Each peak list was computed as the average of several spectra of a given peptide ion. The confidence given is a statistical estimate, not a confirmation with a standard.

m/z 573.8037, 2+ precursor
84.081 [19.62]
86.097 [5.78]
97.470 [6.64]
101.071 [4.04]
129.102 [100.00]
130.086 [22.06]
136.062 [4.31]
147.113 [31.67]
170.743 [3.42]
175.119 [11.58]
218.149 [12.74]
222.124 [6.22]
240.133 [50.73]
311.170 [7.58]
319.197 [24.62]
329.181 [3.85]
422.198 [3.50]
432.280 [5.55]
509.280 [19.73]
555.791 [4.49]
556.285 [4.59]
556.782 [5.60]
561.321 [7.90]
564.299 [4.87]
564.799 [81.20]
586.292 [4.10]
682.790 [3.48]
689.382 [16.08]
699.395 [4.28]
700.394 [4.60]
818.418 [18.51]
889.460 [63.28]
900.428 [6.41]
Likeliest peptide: EKAEQELTAK (prob. 0.99)
Mods: none
Matched intensity: 86%
Bonds covered: 9 of 9
Source protein: Glycerol-3-phosphate transporter (glpT, P08194)
Position in protein: 233-242
Protein's organism: Escherichia coli
Ions assigned: 84.081 (immonium K-NH3); 86.097 (immonium L/I); 101.071 (immonium Q); 129.102 (y1-H2O); 130.086 (y1-NH3); 147.113 (y1); 218.149 (y2); 240.133 (b2-H2O); 311.170 (b3-H2O); 319.197 (y3); 329.181 (b3); 432.280 (y4); 509.280 (y9^2); 561.321 (y5); 564.799 (precursor-H2O^2); 689.382 (y6); 818.418 (y7); 889.460 (y8)

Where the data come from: This sample is of Escherichia coli origin. The data were collected using HCD fragmentation.